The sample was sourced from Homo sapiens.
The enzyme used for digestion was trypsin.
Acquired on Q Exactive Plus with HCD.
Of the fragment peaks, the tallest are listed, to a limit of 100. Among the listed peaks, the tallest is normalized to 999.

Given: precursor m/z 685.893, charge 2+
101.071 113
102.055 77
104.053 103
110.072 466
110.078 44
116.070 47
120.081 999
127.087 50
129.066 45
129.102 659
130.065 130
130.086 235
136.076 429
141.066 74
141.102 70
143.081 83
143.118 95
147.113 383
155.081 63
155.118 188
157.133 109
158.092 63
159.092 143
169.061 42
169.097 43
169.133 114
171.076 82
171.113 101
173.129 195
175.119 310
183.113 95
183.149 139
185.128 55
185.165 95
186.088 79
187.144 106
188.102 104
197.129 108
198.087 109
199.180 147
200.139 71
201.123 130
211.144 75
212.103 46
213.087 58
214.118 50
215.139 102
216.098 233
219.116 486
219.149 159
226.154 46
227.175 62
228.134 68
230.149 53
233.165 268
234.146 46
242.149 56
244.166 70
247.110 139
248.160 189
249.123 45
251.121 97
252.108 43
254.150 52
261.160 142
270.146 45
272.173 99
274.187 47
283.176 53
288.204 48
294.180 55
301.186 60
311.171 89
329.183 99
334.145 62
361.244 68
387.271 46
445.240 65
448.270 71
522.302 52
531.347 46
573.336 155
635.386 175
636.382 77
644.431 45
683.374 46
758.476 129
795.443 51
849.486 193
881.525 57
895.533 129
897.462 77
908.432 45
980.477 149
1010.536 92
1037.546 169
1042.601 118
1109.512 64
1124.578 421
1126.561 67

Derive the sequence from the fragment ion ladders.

Given a precursor m/z of 685.893 and a charge of 2+, the neutral mass equals 1369.771 Da.

y ladder, read from the C-terminal end, beginning with water plus a proton (19.018):
y1 147.113: +128.095 = K
y2 248.160: +101.047 = T
y3 361.244: +113.084 = L/I
y5 531.347: +170.103 = possibly A + V, or G + L/I (order not shown)
y6 644.431: +113.084 = L/I
y7 758.476: +114.045 = N
y8 895.533: +137.057 = H
y9 1042.601: +147.068 = F
Mass difference, last y ion to MH+: 328.18 = a gap, not read here

From the N-terminus, the b series, with one proton (1.007) as its origin:
b2 216.098: +215.091 = possibly N + T, or Q + S (order not shown)
b3 329.183: +113.085 = L/I
b 897.462: +568.279 = a gap, not read here
b 1010.536: +113.074 = L/I
Remainder from the last b ion to MH+ minus water: 342.23 = a gap, not read here

Given the precursor mass, the b ion at 897.462 and the y ion at 531.347 break bonds that are 57.02 apart: G

Result: {215.091}LFHNLGLLTK, incomplete where a mass is shown. I and L are not distinguished.

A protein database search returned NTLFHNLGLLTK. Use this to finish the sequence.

NT accounts for the 215.091 gap (calc. 215.091).
Total: 1369.772 Da calculated, 1369.771 Da from the precursor.

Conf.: 99%
Fragment matches:
- H immonium, 110.072
- F immonium, 120.081
- y1-H2O, 129.102
- y1-NH3, 130.086
- y1, 147.113
- a2, 188.102
- b2-H2O, 198.087
- b2, 216.098
- y2-H2O, 230.149
- y2, 248.160
- a3, 301.186
- b3-H2O, 311.171
- b3, 329.183
- y3, 361.244
- y8²⁺, 448.270
- y5, 531.347
- y6, 644.431
- y7, 758.476
- y8, 895.533
- b8, 897.462
- b9, 1010.536
- y9, 1042.601